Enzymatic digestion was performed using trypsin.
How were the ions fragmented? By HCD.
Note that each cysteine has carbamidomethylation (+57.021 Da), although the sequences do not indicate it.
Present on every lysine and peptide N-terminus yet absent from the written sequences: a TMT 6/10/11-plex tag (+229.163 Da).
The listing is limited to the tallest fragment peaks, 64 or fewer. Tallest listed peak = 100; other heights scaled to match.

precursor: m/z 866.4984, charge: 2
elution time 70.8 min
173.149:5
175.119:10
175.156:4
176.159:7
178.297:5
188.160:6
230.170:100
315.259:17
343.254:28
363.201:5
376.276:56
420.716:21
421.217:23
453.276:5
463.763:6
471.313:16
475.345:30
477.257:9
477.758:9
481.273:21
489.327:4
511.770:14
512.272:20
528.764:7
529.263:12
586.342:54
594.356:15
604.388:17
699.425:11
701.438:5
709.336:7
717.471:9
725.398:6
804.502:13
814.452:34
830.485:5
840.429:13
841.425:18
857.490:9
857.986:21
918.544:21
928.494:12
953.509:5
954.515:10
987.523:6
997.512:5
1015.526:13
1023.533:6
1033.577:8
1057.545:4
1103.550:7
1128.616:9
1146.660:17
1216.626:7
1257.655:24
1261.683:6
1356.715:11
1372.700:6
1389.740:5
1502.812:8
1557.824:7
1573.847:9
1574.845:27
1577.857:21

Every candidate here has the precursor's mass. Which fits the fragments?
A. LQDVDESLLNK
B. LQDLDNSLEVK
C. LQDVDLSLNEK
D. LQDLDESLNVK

B, LQDLDNSLEVK. b and y ions that find a matching peak: 8 for A, 20 for B, 8 for C and 14 for D.

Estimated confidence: secure
Assignments: 230.170 (whole tag) | 315.259 (a1) | 343.254 (b1) | 376.276 (y1) | 471.313 (b2) | 475.345 (y2) | 586.342 (b3) | 604.388 (y3) | 699.425 (b4) | 717.471 (y4) | 804.502 (y5) | 814.452 (b5) | 857.490 (precursor-H2O²⁺) | 857.986 (precursor-NH3²⁺) | 918.544 (y6) | 928.494 (b6) | 997.512 (b7-H2O) | 1015.526 (b7) | 1033.577 (y7) | 1128.616 (b8) | 1146.660 (y8) | 1257.655 (b9) | 1261.683 (y9) | 1356.715 (b10) | 1389.740 (y10)